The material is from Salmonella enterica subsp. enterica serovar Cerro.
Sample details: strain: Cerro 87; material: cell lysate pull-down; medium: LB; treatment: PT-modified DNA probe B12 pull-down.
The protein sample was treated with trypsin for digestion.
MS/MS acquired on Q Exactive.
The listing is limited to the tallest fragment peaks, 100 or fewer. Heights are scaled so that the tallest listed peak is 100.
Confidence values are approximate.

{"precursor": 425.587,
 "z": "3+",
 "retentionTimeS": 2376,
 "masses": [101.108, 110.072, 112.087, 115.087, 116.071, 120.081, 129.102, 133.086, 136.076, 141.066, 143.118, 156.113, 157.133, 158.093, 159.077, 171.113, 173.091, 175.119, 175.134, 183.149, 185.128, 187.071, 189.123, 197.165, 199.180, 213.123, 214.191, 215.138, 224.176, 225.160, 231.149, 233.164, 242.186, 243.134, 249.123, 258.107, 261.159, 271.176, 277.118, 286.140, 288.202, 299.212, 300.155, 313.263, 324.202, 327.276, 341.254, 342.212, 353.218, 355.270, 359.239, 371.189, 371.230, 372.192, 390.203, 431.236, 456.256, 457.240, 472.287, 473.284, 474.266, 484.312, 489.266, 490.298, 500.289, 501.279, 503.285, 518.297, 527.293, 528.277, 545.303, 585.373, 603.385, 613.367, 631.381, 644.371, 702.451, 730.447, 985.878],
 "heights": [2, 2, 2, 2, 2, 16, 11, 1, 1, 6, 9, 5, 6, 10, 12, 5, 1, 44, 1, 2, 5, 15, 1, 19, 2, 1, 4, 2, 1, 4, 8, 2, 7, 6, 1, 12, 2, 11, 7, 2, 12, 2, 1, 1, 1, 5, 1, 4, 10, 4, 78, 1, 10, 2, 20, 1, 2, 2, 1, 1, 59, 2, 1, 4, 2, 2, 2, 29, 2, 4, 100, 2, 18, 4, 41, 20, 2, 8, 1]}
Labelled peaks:
- a1, 101.108
- imm(R-NH3), 112.087
- imm(F), 120.081
- int VA-CO, 143.118
- int AL-CO, 157.133
- y1-NH3, 158.093
- int AD-CO, 159.077
- int VA, 171.113
- y1, 175.119
- int AL, 185.128
- int AD, 187.071
- a2, 214.191
- int LE-CO, 215.138
- b2-H2O, 224.176
- b2-NH3, 225.160
- int FL-CO, 233.164
- b2, 242.186
- int LE, 243.134
- int EF-CO, 249.123
- int ADA, 258.107
- int FL, 261.159
- y2-NH3, 271.176
- int EF, 277.118
- int VAD, 286.140
- y2, 288.202
- int DAL, 300.155
- y3-NH3, 342.212
- b3-H2O, 353.218
- y3, 359.239
- int ADAL, 371.189
- b3, 371.230
- int LEF-H2O, 372.192
- int LEF, 390.203
- y4-H2O, 456.256
- y4-NH3, 457.240
- y4, 474.266
- a4, 490.298
- b4-H2O, 500.289
- int LEFL, 503.285
- b4, 518.297
- y5-H2O, 527.293
- y5-NH3, 528.277
- y5, 545.303
- a5, 603.385
- b5-H2O, 613.367
- b5, 631.381
- y6, 644.371
- a6, 702.451
- b6, 730.447
Sequence: KLEFLVADALR
Assignment confidence: confident
PTMs: none
Calculated monoisotopic mass: 1273.7394 Da
Intensity explained: 87%
Neutral mass: 1273.739 Da
Order not fixed by the main ion series: K1-L2